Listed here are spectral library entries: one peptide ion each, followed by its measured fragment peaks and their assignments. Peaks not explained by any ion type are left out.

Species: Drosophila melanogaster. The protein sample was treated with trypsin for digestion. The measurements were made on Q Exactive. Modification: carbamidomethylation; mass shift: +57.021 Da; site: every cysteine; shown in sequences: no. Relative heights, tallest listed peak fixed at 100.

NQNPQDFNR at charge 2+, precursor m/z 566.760
87.056	49	a1
175.119	27	y1
226.081	40	b2-NH3
243.109	49	b2
357.150	21	b3
551.250	16	y4
558.252	20	parent-NH3^2
679.321	19	y5
776.368	100	y6
890.403	55	y7
ID confidence: almost certain, 99%

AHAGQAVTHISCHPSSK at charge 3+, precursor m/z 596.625
129.102	16	y1-H2O
147.113	9	y1
181.108	27	a2
209.103	100	b2
234.146	13	y2
257.124	9	internal-AGQ
280.141	26	b3
328.161	8	internal-AGQA
400.221	8	y4-H2O
418.229	49	y4
437.218	15	b9^2
526.753	8	y9^2
536.255	15	b6
572.943	17	y16^3
573.275	22	y16^3+i
718.363	12	b8-H2O
754.869	19	y14^2
781.384	11	y15-H2O^2
790.385	35	y15^2
790.888	43	y15^2+i
802.352	38	y7
915.435	24	y8
1052.495	15	y9
1153.551	17	y10
ID confidence: almost certain, 99%

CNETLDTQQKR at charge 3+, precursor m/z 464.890
101.071	14	immonium Q
102.055	20	immonium E
133.043	100	a1
175.119	49	y1
258.055	12	b2-NH3
275.080	13	b2
303.214	22	y2
330.692	40	y5^2
388.207	36	y6^2
404.124	16	b3
431.272	38	y3
444.749	41	y7^2
459.219	13	parent-NH3^3
486.264	13	y8-H2O^2
495.273	31	y8^2
550.789	24	y9-H2O^2
559.335	15	y4
660.379	32	y5
775.404	59	y6
ID confidence: almost certain, 99%

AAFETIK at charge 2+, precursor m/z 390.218
74.060	4	immonium T
84.045	7	immonium E-H2O
84.081	20	immonium K-NH3
86.097	40	immonium L/I
102.055	7	immonium E
115.087	100	a2
120.081	57	immonium F
129.102	38	y1-H2O
130.086	10	y1-NH3
143.081	42	b2
147.112	28	y1
187.144	5	internal-TI-CO
191.117	9	internal-AF-CO
215.138	4	internal-TI
219.112	4	internal-AF
237.134	6	y4-NH3^2
249.122	6	internal-FE-CO
260.196	10	y2
277.118	12	internal-FE
319.182	7	y5^2
360.154	11	internal-FET-H2O
361.243	22	y3
378.165	20	internal-FET
472.276	6	y4-H2O
490.285	17	y4
637.354	38	y5
708.385	6	y6
ID confidence: almost certain, 99%

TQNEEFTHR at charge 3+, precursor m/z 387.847
84.045	91	immonium E-H2O
87.055	26	immonium N
101.071	26	immonium Q
102.055	53	immonium E
110.071	66	immonium H
120.080	72	immonium F
158.092	44	y1-NH3
175.119	100	y1
312.178	31	y2
400.689	21	y6-H2O^2
413.224	69	y3
521.740	21	y8-H2O^2
522.232	22	y8-NH3^2
560.295	52	y4
689.334	41	y5
818.374	19	y6
ID confidence: almost certain, 98%